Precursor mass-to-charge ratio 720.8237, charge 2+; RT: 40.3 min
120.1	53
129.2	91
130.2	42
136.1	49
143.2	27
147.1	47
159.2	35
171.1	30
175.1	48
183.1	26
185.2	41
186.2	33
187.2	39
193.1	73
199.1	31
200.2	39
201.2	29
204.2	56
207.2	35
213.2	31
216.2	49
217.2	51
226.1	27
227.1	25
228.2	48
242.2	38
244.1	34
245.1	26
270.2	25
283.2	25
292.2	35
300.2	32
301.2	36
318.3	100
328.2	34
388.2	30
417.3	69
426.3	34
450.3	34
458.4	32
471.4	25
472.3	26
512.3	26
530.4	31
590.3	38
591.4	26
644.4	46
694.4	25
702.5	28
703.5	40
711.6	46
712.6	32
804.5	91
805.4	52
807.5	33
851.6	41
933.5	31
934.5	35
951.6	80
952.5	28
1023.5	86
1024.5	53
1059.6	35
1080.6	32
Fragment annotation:
mz,ion
147.1,y1
204.2,y2
318.3,y3
417.3,y4
530.4,y5
644.4,y6
804.5,y7
951.6,y8
1080.6,y9
129.2,y1-H2O
512.3,y5-H2O
228.2,b3-H2O
472.3,b5-H2O
120.1,imm(F)
805.4,y7 isotope
952.5,y8 isotope
Plausible peptides:
1. GSTDEFC[Carbamidomethyl]NIVNGK: firm
Mass error: -1.6 ppm; Cleavages seen: 9 of 12; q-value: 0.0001; From protein: Laminin subunit beta-1 (A0A913YM85); Protein positions: 618-630; Protein's organism: Exaiptasia diaphana; Stretches of unproven order: G1-D4

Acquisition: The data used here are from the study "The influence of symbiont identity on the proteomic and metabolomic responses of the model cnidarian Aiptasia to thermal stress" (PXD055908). This one is from Exaiptasia diaphana. Conditions of this sample: material: host tissue fraction (symbionts removed). Enzyme: trypsin. MS/MS on Orbitrap Fusion Lumos, fragmentation by HCD. Expect fragment mass errors of up to 0.5 m/z.